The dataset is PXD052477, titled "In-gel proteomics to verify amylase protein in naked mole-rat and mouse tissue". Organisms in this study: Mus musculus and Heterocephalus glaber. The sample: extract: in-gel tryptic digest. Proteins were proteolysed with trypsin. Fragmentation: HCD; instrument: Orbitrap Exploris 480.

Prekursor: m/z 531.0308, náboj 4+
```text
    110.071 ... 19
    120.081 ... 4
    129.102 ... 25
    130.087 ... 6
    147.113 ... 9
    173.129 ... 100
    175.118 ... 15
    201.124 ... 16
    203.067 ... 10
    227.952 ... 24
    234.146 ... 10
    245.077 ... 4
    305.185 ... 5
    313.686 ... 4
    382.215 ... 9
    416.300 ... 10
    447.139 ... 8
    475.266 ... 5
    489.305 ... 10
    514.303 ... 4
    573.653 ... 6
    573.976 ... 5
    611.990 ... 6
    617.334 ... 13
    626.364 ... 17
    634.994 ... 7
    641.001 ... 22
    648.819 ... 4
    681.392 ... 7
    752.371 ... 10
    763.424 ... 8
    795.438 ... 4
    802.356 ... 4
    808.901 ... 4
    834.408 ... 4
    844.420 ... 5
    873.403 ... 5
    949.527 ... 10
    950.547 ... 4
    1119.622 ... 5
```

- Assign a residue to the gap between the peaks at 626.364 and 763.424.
  Observed difference: 137.060. Matching residue: histidine (H). Residue mass: 137.059.

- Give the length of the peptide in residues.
  It has 20 residues.

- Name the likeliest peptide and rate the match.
  SLSDEDLKNAVSVHHALASK (confidence 99%)

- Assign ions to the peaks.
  [(110.071, "Imm-H"), (129.102, "y1-H2O"), (130.087, "y1-NH3"), (147.113, "y1"), (173.129, "a2"), (201.124, "b2"), (203.067, "int. SD"), (234.146, "y2"), (245.077, "int. DE"), (305.185, "y3"), (313.686, "y6++"), (382.215, "y7++"), (447.139, "int. SDED"), (475.266, "y9++"), (489.305, "y5"), (573.653, "y16+++"), (611.990, "y17+++"), (617.334, "y12++"), (626.364, "y6"), (641.001, "y18+++"), (681.392, "y13++"), (763.424, "y7"), (795.438, "y15++"), (949.527, "y9"), (1119.622, "y11")]

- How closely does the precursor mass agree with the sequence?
  The theoretical m/z is 531.0288, which gives an error of +3.7 ppm.

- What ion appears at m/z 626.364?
  m/z 626.364 is assigned as y6, that is, the last 6 residues (HALASK), charge 1+.

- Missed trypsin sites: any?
  Missed after K8; count 1.

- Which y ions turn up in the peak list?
  y1, y2, y3, y5, y6, y7, y9, y11, y12, y13, y15, y16, y17 and y18.